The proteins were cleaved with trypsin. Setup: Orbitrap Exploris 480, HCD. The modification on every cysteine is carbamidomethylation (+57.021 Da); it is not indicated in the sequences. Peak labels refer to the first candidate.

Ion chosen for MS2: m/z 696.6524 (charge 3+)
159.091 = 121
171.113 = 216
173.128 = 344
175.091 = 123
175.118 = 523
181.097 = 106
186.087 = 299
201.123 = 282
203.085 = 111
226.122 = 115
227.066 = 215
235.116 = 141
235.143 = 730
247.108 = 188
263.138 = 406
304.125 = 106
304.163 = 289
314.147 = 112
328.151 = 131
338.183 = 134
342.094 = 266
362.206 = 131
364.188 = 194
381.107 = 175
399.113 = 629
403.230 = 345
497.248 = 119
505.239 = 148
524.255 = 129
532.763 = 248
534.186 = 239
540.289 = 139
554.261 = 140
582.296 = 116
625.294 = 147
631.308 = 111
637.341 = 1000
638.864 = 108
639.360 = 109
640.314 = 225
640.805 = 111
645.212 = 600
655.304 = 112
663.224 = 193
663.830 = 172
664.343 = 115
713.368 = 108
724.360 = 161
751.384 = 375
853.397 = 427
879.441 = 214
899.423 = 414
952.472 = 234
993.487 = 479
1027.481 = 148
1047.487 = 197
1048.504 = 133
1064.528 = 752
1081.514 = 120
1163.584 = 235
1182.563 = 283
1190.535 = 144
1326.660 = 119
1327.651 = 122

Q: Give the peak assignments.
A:
m/z 171.11: int VA
m/z 173.13: int TV-CO
m/z 175.12: y1
m/z 186.09: int AN
m/z 201.12: int TV
m/z 227.07: b2
m/z 235.14: int VY-CO
m/z 263.14: int VY
m/z 304.16: y2
m/z 314.15: int ANQ
m/z 342.09: b3
m/z 362.21: int VYV
m/z 364.19: int YTV
m/z 381.11: b4-H2O
m/z 399.11: b4
m/z 403.23: y3
m/z 497.25: y8++
m/z 524.26: y9-NH3++
m/z 532.76: y9++
m/z 540.29: y4
m/z 582.30: y10++
m/z 637.34: y5
m/z 645.21: b6-H2O
m/z 663.22: b6
m/z 663.83: y11++
m/z 713.37: y12++
m/z 751.38: y6
m/z 879.44: y7
m/z 993.49: y8
m/z 1047.49: y9-NH3
m/z 1064.53: y9
m/z 1163.58: y10
m/z 1326.66: y11

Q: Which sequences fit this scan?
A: (pyro)-QDDGYTVYVANQNPHVER (prob. 99%)

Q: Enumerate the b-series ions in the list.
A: b2, b3, b4 and b6.

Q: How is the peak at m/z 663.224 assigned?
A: The signal at m/z 663.224 is annotated b6: the first 6 residues (QDDGYT), charge 1+.